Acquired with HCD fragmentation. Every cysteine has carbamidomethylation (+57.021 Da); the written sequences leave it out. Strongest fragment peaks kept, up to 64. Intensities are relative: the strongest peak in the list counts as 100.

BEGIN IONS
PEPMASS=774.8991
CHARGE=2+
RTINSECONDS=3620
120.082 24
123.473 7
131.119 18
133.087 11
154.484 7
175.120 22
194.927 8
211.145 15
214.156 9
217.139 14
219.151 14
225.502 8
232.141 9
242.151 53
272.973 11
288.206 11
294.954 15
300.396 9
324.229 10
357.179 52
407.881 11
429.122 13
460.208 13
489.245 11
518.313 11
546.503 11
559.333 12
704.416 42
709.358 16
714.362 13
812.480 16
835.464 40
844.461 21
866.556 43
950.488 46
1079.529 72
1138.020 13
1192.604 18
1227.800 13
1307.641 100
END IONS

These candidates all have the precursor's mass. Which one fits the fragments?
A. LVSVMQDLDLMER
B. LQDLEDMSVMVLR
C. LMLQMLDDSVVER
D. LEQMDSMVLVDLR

The answer is B. Matched b and y ions by option: 1 for A, 11 for B, 1 for C and 2 for D.

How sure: high
Annotation:
| m/z | ion |
|---|---|
| 175.120 | y1 |
| 214.156 | a2 |
| 242.151 | b2 |
| 288.206 | y2 |
| 357.179 | b3 |
| 518.313 | y4 |
| 704.416 | y6 |
| 709.358 | y12-H2O^2 |
| 835.464 | y7 |
| 950.488 | y8 |
| 1079.529 | y9 |
| 1192.604 | y10 |
| 1307.641 | y11 |